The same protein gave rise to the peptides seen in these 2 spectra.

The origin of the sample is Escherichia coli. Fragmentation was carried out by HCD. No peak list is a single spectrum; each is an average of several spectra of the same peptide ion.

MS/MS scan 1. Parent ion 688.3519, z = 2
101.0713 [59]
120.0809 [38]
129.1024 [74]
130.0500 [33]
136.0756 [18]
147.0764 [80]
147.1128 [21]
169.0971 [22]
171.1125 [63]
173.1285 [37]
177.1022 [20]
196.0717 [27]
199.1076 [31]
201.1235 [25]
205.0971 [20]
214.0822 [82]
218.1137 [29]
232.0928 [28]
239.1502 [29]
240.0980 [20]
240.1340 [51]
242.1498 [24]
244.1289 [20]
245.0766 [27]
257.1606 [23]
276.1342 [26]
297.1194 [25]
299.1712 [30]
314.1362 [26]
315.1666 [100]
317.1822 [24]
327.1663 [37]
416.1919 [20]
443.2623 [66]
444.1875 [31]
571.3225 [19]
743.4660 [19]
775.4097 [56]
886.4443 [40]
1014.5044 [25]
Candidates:
#1 GSSLQQGFQKPAQ (0.99)
Ion assignments: 101.0713 = immonium Q; 120.0809 = immonium F; 130.0500 = y1-NH3+; 147.0764 = y1+; 169.0971 = internal PA; 173.1285 = internal SL-CO; 177.1022 = internal GF-CO; 201.1235 = internal SL; 205.0971 = internal GF; 214.0822 = b3-H2O+; 218.1137 = y2+; 232.0928 = b3+; 242.1498 = internal LQ; 257.1606 = internal QK; 276.1342 = internal FQ; 315.1666 = y3+; 327.1663 = b4-H2O+; 443.2623 = y4+; 571.3225 = y5+; 775.4097 = y7+; 886.4443 = y8-NH3+; 1014.5044 = y9-NH3+

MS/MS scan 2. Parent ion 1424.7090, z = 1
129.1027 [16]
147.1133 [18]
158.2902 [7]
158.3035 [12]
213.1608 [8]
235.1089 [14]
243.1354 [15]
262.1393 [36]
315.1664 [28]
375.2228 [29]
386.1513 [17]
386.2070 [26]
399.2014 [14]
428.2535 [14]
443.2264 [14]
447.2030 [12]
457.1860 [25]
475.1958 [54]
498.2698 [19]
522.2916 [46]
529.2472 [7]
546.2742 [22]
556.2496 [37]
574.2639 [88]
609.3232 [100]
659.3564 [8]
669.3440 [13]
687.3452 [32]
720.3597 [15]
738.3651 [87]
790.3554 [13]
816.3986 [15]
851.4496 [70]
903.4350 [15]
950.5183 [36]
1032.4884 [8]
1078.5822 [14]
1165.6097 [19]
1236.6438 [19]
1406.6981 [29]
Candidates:
#1 GMASGAVIESFLDK (0.99)
Ion assignments: 129.1027 = y1-H2O+; 147.1133 = y1+; 213.1608 = internal VI; 235.1089 = internal SF; 243.1354 = internal IE; 262.1393 = y2+; 315.1664 = internal SGAV; 375.2228 = y3+; 447.2030 = a6+; 475.1958 = b6+; 522.2916 = y4+; 546.2742 = a7+; 556.2496 = b7-H2O+; 574.2639 = b7+; 609.3232 = y5+; 659.3564 = a8+; 669.3440 = b8-H2O+; 687.3452 = b8+; 738.3651 = y6+; 816.3986 = b9+; 851.4496 = y7+; 950.5183 = y8+; 1032.4884 = b11-H2O+; 1078.5822 = y10+; 1165.6097 = y11+; 1236.6438 = y12+; 1406.6981 = parent-H2O+

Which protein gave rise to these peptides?
Translation initiation factor IF-2 (infB, P0A705).

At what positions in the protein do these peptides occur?
GSSLQQGFQKPAQ (292-304), GMASGAVIESFLDK (563-576).

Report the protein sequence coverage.
3% of the sequence (27 out of 890 residues).